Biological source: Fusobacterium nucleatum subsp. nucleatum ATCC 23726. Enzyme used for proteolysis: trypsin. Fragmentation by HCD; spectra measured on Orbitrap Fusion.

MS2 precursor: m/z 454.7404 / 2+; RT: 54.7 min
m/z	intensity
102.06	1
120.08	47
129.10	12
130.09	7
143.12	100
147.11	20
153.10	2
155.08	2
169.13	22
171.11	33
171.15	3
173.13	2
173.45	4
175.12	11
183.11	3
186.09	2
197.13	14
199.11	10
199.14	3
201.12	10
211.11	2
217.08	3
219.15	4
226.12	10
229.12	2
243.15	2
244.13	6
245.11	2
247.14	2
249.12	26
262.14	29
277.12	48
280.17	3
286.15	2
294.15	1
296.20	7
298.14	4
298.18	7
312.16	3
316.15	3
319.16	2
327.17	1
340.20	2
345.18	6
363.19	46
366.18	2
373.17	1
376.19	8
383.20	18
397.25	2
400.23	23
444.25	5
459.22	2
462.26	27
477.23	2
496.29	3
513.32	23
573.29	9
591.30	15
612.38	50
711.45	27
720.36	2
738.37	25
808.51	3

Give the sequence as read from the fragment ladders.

The 2+ precursor at m/z 454.7404 corresponds to a neutral mass of 907.466 Da.

Stepping through the y ions from the C-terminus, beginning from water plus a proton (19.018):
y1 147.11: +128.09 = K
y2 262.14: +115.03 = D
y3 363.19: +101.05 = T
y4 462.26: +99.07 = V
y5 591.30: +129.04 = E
y6 738.37: +147.07 = F
Interval from the last y ion to the full peptide (MH+): 170.10 = tentatively A + V, or G + L/I, order unknown

Combined: (170.10 Da)FEVTDK. These steps give only the mass of each gap.

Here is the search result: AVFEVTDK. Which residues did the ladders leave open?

AV accounts for the 170.10 gap (calc. 170.106).
Calculated mass 907.465 Da; observed 907.466 Da.

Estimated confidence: 0.99
Peak annotations: immonium E 102.06; immonium F 120.08; y(1)-H2O 129.10; y(1)-NH3 130.09; a(2) 143.12; y(1) 147.11; b(2)-H2O 153.10; b(2) 171.11; internal VT-CO 173.13; internal VT-H2O 183.11; internal VT 201.12; internal EV-H2O 211.11; internal TD 217.08; internal VF-CO 219.15; internal EV 229.12; y(2)-H2O 244.13; y(2)-NH3 245.11; internal VF 247.14; internal FE-CO 249.12; y(2) 262.14; internal FE 277.12; internal VTD-H2O 298.14; internal VTD 316.15; y(3)-H2O 345.18; y(3) 363.19; internal VFE 376.19; y(4)-H2O 444.25; y(4) 462.26; internal FEVT 477.23; y(5)-H2O 573.29; y(5) 591.30; y(6)-H2O 720.36; y(6) 738.37
Looks chimeric with: TPVVLPQR, 2+, precursor 455.28. Ions: y(1) 175.12; b(2) 199.11; b(3) 298.18; b(4) 397.25; y(3) 400.23; y(4) 513.32; y(5) 612.38; y(6) 711.45; y(7) 808.51